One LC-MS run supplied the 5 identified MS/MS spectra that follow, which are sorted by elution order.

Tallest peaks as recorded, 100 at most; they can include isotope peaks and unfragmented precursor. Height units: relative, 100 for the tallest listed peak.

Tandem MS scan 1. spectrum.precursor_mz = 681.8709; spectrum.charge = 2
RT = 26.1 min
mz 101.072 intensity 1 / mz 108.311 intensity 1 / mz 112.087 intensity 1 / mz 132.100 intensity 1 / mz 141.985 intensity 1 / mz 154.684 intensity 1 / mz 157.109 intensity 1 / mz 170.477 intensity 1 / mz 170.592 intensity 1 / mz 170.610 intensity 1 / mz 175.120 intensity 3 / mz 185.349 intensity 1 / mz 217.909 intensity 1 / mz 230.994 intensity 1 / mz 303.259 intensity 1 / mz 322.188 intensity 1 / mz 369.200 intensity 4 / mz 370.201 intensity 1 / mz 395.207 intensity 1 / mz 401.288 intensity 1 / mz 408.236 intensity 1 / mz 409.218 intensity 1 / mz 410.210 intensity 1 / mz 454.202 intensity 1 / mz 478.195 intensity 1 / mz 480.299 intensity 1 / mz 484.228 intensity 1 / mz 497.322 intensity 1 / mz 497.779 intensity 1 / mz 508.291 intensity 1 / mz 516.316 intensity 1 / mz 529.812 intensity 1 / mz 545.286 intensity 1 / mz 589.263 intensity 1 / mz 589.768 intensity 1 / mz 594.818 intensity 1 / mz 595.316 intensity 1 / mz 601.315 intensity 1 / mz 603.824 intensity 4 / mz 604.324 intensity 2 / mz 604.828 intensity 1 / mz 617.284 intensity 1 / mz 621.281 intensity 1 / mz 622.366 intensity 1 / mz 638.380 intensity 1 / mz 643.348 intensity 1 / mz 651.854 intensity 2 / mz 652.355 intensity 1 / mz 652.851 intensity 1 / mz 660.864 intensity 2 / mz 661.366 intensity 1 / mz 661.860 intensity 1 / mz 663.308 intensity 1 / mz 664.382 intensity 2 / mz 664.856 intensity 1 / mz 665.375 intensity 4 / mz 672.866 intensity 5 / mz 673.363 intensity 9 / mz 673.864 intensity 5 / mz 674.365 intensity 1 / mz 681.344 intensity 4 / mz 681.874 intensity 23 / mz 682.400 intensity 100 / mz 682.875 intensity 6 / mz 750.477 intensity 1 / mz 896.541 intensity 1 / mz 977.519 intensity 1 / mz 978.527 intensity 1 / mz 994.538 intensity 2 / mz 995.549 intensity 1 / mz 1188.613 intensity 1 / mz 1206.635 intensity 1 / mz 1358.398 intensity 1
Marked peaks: Imm-R-NH3 at 112.087 | y(1)-H2O at 157.109 | y(1) at 175.120 | y(3) at 369.200 | y(3) iso1 at 370.201 | b(4)-NH3 at 480.299 | y(4) at 484.228 | b(4) at 497.322 | b(8)++ at 497.779 | b(10)++ at 594.818 | b(10)++ iso1 at 595.316 | y(9)++ at 603.824 | y(9)++ iso1 at 604.324 | y(9)++ iso2 at 604.828 | precursor-H2O++ at 672.866 | precursor-NH3++ at 673.363 | precursor-NH3++ iso1 at 673.864 | precursor-NH3++ iso2 at 674.365 | precursor++ at 681.874 | b(6) at 750.477 | b(8)-NH3 at 977.519 | b(8)-NH3 iso1 at 978.527 | b(8) at 994.538 | b(8) iso1 at 995.549 | b(10) at 1188.613 | y(9) at 1206.635
Possible peptides:
1) GVK(prop)RPREDHGR	90%
Precursor mass error: -0.3 ppm; Bond coverage: 6 of 10; Organism: Homo sapiens

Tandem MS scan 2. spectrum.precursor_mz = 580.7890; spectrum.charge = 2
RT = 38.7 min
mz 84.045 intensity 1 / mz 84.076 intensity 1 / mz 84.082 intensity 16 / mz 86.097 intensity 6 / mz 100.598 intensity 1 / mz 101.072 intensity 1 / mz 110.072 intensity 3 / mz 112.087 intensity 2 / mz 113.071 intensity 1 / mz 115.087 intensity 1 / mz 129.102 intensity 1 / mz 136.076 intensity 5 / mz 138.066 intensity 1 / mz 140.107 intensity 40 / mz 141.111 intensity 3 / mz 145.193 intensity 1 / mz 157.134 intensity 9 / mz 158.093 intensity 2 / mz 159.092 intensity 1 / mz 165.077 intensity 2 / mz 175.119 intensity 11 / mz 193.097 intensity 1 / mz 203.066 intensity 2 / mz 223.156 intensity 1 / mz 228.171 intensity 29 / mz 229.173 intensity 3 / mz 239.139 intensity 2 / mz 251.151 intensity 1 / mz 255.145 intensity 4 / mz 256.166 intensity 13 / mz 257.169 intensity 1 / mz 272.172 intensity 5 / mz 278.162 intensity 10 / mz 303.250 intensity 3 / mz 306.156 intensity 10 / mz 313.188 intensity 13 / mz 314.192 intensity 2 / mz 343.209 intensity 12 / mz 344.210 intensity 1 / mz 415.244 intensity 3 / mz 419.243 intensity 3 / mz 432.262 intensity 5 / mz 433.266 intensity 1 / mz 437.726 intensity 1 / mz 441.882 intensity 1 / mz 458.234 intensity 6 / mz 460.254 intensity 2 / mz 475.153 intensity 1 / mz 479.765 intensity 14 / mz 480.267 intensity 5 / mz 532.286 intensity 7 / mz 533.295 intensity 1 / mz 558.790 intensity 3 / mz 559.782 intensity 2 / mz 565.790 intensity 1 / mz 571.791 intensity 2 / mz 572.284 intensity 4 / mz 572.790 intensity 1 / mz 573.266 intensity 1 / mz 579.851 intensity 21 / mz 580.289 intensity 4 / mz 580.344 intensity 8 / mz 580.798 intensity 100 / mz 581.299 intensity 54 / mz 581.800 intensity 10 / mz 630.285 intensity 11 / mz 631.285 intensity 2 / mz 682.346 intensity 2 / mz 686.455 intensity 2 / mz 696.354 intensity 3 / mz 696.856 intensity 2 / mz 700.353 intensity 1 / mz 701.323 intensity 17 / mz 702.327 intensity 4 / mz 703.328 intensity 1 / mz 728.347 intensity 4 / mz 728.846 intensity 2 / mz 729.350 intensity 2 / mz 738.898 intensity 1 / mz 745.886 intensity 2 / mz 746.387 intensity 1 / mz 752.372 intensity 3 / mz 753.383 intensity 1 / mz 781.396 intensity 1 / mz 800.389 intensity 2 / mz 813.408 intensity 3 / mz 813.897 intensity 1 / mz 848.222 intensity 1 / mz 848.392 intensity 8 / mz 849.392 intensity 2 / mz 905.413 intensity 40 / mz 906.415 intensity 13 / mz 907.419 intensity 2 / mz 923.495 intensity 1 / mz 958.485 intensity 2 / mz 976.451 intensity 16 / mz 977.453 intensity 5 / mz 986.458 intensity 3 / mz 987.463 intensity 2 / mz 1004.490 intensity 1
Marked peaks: Imm-R-NH3 at 112.087 | a(1) at 157.134 | y(1)-NH3 at 158.093 | y(1) at 175.119 | a(2) at 228.171 | a(2) iso1 at 229.173 | b(2)-NH3 at 239.139 | y(2)-NH3 at 255.145 | b(2) at 256.166 | b(2) iso1 at 257.169 | y(2) at 272.172 | b(3) at 313.188 | b(3) iso1 at 314.192 | y(3) at 343.209 | y(3) iso1 at 344.210 | a(4) at 432.262 | a(4) iso1 at 433.266 | y(4) at 458.234 | b(4) at 460.254 | y(5) at 573.266 | y(6) at 630.285 | y(6) iso1 at 631.285 | y(7) at 701.323 | y(7) iso1 at 702.327 | y(7) iso2 at 703.328 | y(8) at 848.392 | y(8) iso1 at 849.392 | y(9) at 905.413 | y(9) iso1 at 906.415 | y(9) iso2 at 907.419 | y(10) at 976.451 | y(10) iso1 at 977.453 | b(10) at 986.458 | b(10) iso1 at 987.463
Possible peptides:
1) K(prop)AGFAGDDAPR	85%
2) something unlisted	15%
Precursor mass error: +1.1 ppm; Bond coverage: 10 of 10

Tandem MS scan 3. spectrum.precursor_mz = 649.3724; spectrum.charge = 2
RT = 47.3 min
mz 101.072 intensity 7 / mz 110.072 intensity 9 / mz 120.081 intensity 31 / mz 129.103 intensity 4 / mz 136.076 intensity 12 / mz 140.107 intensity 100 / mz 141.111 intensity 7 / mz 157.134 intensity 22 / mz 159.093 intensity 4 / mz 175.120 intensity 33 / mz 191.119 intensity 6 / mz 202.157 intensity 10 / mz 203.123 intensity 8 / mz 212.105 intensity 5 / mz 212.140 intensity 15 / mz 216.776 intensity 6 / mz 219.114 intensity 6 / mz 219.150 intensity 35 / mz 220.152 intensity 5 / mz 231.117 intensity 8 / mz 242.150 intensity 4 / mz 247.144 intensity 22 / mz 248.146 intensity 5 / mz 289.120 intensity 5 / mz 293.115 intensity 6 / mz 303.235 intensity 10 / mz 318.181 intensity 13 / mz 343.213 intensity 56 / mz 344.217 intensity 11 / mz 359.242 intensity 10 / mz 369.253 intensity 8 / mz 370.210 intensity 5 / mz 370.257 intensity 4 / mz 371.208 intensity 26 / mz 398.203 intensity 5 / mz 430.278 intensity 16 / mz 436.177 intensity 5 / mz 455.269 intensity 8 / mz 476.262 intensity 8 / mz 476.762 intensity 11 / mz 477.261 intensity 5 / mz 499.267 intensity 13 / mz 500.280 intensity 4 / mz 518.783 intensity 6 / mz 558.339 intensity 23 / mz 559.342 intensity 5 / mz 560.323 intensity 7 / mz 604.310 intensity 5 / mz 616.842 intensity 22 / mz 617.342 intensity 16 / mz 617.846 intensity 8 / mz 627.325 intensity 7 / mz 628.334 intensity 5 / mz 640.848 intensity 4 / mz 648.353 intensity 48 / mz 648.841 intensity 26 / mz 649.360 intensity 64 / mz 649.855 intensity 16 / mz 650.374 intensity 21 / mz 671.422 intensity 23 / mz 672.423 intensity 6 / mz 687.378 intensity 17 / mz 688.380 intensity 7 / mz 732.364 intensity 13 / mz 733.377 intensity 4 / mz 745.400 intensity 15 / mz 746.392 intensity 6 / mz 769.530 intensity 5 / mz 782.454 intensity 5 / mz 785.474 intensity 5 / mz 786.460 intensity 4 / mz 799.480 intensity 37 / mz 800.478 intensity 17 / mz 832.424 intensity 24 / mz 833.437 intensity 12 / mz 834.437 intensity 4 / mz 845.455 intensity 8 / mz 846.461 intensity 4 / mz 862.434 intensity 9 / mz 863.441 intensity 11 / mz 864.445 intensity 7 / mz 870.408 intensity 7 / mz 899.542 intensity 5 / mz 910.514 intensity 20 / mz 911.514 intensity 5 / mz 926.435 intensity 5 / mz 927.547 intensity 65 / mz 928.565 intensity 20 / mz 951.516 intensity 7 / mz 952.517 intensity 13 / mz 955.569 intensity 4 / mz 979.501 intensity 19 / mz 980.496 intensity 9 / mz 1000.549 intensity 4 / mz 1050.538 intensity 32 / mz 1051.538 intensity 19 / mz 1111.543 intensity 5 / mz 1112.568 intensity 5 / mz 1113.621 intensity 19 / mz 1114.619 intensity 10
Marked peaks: Imm-Q at 101.072 | a(1) at 157.134 | Imm-W at 159.093 | y(1) at 175.120 | a(2) at 343.213 | a(2) iso1 at 344.217 | y(2) at 359.242 | internal QQL at 370.210 | b(2) at 371.208 | y(3) at 430.278 | b(3) at 499.267 | y(4) at 558.339 | y(4) iso1 at 559.342 | b(4) at 627.325 | b(4) iso1 at 628.334 | y(5) at 671.422 | y(5) iso1 at 672.423 | y(6)-NH3 at 782.454 | y(6) at 799.480 | y(6) iso1 at 800.478 | y(7)-NH3 at 910.514 | y(7)-NH3 iso1 at 911.514 | y(7) at 927.547 | y(8) at 1113.621 | y(8) iso1 at 1114.619
Possible peptides:
1) K(prop)WQQLQAK(prop)R	90%
Precursor mass error: -0.0 ppm; Bond coverage: 8 of 8; Organism: Homo sapiens

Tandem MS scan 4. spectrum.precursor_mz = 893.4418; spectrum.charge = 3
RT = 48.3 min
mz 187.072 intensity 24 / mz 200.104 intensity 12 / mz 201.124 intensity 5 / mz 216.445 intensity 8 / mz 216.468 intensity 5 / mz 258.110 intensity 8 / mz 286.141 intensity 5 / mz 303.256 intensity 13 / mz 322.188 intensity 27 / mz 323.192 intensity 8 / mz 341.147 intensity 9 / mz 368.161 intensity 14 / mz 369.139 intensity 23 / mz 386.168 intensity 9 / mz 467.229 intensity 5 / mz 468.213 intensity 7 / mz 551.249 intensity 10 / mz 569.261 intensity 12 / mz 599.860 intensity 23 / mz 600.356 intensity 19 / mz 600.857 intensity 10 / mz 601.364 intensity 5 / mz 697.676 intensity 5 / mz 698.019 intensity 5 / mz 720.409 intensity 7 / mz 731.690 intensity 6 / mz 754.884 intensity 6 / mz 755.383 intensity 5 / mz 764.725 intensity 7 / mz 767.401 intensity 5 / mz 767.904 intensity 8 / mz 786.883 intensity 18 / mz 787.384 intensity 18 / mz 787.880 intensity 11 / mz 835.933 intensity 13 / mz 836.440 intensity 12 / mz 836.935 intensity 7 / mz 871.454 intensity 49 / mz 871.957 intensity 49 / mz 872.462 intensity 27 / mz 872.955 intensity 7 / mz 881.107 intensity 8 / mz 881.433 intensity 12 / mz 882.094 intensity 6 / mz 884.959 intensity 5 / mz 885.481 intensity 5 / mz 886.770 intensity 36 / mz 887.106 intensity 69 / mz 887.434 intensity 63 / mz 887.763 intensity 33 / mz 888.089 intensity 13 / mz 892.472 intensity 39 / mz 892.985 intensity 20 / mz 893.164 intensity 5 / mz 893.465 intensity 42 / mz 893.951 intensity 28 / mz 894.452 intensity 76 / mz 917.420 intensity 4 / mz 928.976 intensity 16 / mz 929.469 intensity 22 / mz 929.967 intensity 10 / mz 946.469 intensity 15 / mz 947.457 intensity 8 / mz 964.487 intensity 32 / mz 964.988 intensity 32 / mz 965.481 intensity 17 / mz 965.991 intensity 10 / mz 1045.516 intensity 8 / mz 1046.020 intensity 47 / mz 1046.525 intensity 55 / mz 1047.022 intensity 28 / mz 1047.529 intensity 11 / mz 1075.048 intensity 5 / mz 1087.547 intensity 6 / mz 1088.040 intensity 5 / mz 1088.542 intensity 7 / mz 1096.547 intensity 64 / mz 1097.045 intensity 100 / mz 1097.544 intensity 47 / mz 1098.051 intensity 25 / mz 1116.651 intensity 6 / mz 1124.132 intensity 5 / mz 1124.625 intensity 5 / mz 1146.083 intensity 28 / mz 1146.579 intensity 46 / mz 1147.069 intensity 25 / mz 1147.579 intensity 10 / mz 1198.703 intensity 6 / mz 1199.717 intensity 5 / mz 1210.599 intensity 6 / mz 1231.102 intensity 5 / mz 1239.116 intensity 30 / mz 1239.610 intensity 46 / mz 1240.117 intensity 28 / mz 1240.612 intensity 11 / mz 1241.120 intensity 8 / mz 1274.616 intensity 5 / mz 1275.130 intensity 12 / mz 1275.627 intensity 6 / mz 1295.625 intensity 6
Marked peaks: internal GE at 187.072 | b(2) at 200.104 | internal VT at 201.124 | internal AGE at 258.110 | internal GEV at 286.141 | y(2) at 322.188 | y(2) iso1 at 323.192 | b(4)-H2O at 368.161 | b(4)-NH3 at 369.139 | b(4) at 386.168 | b(5)-H2O at 467.229 | b(5)-NH3 at 468.213 | b(6)-NH3 at 569.261 | y(6) at 720.409 | y(12)++ at 767.401 | y(12)++ iso1 at 767.904 | y(13)++ at 835.933 | y(13)++ iso1 at 836.440 | y(13)++ iso2 at 836.935 | y(14)++ at 871.454 | y(14)++ iso1 at 871.957 | y(14)++ iso2 at 872.462 | precursor-H2O+++ at 886.770 | precursor-NH3+++ at 887.106 | precursor-NH3+++ iso1 at 887.434 | precursor-NH3+++ iso2 at 887.763 | b(9)-H2O at 917.420 | y(15)++ at 928.976 | y(15)++ iso1 at 929.469 | y(15)++ iso2 at 929.967 | y(8)-NH3 at 946.469 | y(16)++ at 964.487 | y(16)++ iso1 at 964.988 | y(17)++ at 1046.020 | y(17)++ iso1 at 1046.525 | y(17)++ iso2 at 1047.022 | y(17)++ iso3 at 1047.529 | y(18)-H2O++ at 1087.547 | y(18)-H2O++ iso1 at 1088.040 | y(18)-H2O++ iso2 at 1088.542 | y(18)++ at 1096.547 | y(18)++ iso1 at 1097.045 | y(18)++ iso2 at 1097.544 | y(18)++ iso3 at 1098.051 | y(19)++ at 1146.083 | y(19)++ iso1 at 1146.579 | y(20)++ at 1210.599 | y(21)++ at 1239.116 | y(21)++ iso1 at 1239.610 | y(21)++ iso2 at 1240.117 | y(21)++ iso3 at 1240.612 | y(22)++ at 1274.616
Possible peptides:
1) QAGEVTYADAHK(prop)ERTNEGVIEFR picked at isotope +2	90%
Bond coverage: 13 of 22; Organism: Homo sapiens

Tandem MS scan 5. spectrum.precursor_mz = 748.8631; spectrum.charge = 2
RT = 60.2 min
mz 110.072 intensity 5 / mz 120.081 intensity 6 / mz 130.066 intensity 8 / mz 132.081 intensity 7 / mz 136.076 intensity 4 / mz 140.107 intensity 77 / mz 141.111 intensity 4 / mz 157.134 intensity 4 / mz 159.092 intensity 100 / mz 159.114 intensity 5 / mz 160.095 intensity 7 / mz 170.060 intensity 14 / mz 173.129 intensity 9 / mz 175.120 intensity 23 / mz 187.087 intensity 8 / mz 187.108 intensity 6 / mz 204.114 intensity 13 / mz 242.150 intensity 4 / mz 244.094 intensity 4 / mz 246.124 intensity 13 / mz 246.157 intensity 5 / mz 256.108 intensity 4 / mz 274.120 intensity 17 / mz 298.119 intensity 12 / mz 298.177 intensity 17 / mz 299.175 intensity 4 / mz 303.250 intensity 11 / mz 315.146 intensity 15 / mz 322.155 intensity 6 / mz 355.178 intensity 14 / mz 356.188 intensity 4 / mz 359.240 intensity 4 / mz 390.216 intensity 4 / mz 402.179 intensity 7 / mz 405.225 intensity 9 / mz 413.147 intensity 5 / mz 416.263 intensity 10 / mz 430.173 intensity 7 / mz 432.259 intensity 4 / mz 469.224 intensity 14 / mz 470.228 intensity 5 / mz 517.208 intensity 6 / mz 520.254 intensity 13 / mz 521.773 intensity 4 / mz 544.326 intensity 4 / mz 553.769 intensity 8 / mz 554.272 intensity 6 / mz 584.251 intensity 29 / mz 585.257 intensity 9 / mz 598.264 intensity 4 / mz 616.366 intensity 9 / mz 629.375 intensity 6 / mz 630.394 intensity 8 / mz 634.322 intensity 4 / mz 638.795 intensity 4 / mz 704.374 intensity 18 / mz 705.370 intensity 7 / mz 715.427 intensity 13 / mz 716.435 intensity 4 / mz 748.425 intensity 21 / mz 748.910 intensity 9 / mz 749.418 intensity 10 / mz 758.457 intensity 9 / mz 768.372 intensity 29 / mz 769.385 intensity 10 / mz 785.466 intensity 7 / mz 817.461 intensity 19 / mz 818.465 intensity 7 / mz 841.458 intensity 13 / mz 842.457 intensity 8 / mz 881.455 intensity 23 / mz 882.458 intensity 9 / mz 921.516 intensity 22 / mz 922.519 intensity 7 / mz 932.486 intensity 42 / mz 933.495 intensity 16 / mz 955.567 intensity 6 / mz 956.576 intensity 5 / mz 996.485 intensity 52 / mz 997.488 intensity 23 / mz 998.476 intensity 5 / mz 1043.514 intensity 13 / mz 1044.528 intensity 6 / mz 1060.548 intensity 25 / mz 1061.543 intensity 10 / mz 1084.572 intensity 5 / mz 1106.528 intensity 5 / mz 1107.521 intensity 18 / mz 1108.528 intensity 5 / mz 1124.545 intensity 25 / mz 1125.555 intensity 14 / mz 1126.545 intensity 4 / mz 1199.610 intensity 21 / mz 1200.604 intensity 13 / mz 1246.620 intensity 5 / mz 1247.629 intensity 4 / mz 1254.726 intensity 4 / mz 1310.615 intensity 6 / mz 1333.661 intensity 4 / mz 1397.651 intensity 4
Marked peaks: Imm-F at 120.081 | Imm-W at 159.092 | a(2) at 159.114 | Imm-W iso1 at 160.095 | y(1) at 175.120 | b(2) at 187.108 | y(2) at 322.155 | b(3)-H2O at 355.178 | internal SWQ at 402.179 | y(3)-CH4SO at 405.225 | internal WQD at 430.173 | y(3) at 469.224 | y(3) iso1 at 470.228 | internal SWQD at 517.208 | y(4)-CH4SO at 520.254 | y(8)-H2O++ at 553.769 | y(8)-H2O++ iso1 at 554.272 | y(4) at 584.251 | y(4) iso1 at 585.257 | b(5)-H2O at 598.264 | y(5)-CH4SO at 704.374 | y(5) at 768.372 | y(6)-CH4SO at 817.461 | y(6)-CH4SO iso1 at 818.465 | y(6) at 881.455 | y(6) iso1 at 882.458 | y(7)-CH4SO at 932.486 | y(7)-CH4SO iso1 at 933.495 | y(7) at 996.485 | y(7) iso1 at 997.488 | y(8)-CH4SO at 1060.548 | y(8)-CH4SO iso1 at 1061.543 | y(8)-H2O at 1106.528 | y(8)-NH3 at 1107.521 | y(8)-NH3 iso1 at 1108.528 | y(8) at 1124.545 | y(8) iso1 at 1125.555 | y(9)-CH4SO at 1246.620 | y(9)-CH4SO iso1 at 1247.629 | y(9) at 1310.615 | y(10)-CH4SO at 1333.661 | y(10) at 1397.651
Possible peptides:
1) VSWQDLK(prop)DFM(ox)R	90%
Precursor mass error: -0.9 ppm; Bond coverage: 10 of 10; Organism: Homo sapiens

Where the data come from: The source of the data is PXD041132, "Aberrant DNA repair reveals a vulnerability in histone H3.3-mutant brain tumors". Sample source (organism): Homo sapiens. The study asks how pediatric glioma histone H3.3 mutations (K27M, G34R, G34V) affect histone modifications alongside aberrant DNA repair. U2OS cells expressing SNAP-tagged wild-type or mutant H3.3 were extracted, and histone bands were profiled for post-translational modifications by label-free LC-MS/MS, with solvent blanks included. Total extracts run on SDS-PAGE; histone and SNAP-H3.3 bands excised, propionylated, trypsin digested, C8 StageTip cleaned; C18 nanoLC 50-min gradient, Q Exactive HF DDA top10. Recorded for this sample: strain: U2OS; material: cells (histone gel bands from total extract). Digest: trypsin. Precursors were fragmented using HCD; instrument: Q Exactive HF.